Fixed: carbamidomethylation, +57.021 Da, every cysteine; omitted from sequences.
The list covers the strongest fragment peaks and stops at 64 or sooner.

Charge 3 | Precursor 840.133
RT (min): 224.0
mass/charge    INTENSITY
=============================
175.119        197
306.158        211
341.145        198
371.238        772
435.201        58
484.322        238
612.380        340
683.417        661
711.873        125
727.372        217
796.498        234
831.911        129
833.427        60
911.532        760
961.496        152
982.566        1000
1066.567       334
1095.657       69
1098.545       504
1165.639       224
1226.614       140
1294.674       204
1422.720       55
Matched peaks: 175.12 is y(1) +R, 371.24 is y(3) +PV, 484.32 is y(4) +I, 612.38 is y(5) +Q, 683.42 is y(6) +A, 796.50 is y(7) +L, 911.53 is y(8) +D, 982.57 is y(9) +A, 1095.66 is y(10) +L, 1066.57 is b(11), 1165.64 is b(12) +V, 1294.67 is b(13) +E, 1422.72 is b(14) +Q, 711.87 is b(14)^2
Assignment: FGGSVATHPLVVEQLADLAQIPVR isolated at M+1 - good, 90%
Mods: none
Formula: C114H185N31O33
Calculated mass: 2516.3751 Da
Intensity explained: 76%
Bonds covered: 12 of 23
Observed mass: 2517.377 Da (M+1 peak)
Order not shown by the fragments: F1-V11, P22-V23

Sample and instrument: Source species: Pseudomonas putida KT2440. Sample details: strain: PaW85 (KT2440 isogenic); material: whole cells; genotype: truA deletion; medium: M9 glucose + casamino acids; time: mid-log phase. The sample was digested using trypsin. MS used: LTQ Orbitrap XL.